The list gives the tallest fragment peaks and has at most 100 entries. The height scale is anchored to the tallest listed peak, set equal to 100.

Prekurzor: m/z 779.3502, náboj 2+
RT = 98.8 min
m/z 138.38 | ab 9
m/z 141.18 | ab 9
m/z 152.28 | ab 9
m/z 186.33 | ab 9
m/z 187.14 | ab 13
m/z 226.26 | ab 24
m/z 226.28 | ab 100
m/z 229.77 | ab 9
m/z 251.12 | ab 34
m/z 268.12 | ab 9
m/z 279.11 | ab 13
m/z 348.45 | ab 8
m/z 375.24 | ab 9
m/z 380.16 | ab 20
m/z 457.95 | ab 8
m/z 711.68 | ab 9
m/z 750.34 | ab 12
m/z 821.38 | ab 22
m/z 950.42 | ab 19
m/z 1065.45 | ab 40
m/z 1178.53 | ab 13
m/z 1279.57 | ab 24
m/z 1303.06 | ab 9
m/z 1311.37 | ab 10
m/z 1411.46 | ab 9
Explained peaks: a2 (251.12), b2 (279.11), y3 (375.24), b3 (380.16), y6 (750.34), y7 (821.38), y8 (950.42), y9 (1065.45), y10 (1178.53), y11 (1279.57)
Best candidate: MFTLDEADEMLSR [confident]
Elemental formula: C65H104N16O24S2
Theoretical neutral mass: 1556.6851 Da
Precursor error: +0.5 ppm
Explained intensity: 45%
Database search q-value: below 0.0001
Protein: RNA helicase (CHLRE_06g298650v5, A0A2K3DQS2)
Position in protein: 236-248
Taxon: Chlamydomonas reinhardtii
Order not shown by the fragments: M1-F2, D8-M10, L11-R13

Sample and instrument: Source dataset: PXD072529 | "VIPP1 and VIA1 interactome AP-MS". The study covers Synechocystis sp. PCC 6803 and Chlamydomonas reinhardtii. Recorded for this sample: extract: co-immunoprecipitation eluate, in-gel trypsin digest. The peptides come from proteins digested with trypsin. Acquired with HCD fragmentation.